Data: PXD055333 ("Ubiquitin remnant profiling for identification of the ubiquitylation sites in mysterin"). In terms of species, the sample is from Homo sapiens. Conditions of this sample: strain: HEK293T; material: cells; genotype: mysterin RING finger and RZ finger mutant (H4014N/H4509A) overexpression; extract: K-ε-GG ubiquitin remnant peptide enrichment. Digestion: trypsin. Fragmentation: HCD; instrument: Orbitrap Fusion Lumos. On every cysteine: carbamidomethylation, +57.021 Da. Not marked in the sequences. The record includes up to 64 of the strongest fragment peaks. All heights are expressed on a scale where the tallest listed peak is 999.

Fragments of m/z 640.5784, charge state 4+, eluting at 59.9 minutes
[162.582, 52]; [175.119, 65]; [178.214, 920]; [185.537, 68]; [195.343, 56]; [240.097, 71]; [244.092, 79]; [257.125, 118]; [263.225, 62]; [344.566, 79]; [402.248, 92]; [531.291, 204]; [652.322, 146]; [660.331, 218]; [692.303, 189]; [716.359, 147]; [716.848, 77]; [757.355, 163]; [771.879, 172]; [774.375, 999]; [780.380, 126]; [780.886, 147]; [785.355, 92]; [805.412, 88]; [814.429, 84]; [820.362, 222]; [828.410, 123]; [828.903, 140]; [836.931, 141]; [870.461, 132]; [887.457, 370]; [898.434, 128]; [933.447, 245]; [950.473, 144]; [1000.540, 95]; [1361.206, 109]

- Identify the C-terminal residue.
  That is arginine (R).

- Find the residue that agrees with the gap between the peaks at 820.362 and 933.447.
  Measured gap 113.085 versus residue mass 113.084: a match to leucine or isoleucine (L/I).

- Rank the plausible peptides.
  QRYEDQLK(+114.04)QQQLLNEENLR - very high, 99%

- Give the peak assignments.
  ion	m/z
y1	175.119
int(DQ)	244.092
int(QQ)	257.125
y3	402.248
y4	531.291
b9^2+	652.322
y5	660.331
b5	692.303
b10^2+	716.359
y6-17	757.355
b11-17^2+	771.879
y6	774.375
b11^2+	780.380
b11^2+ iso1	780.886
y12-17^2+	805.412
b6	820.362
b12-17^2+	828.410
b12^2+	836.931
y13^2+	870.461
y7	887.457
b7	933.447
b14^2+	950.473
y8	1000.540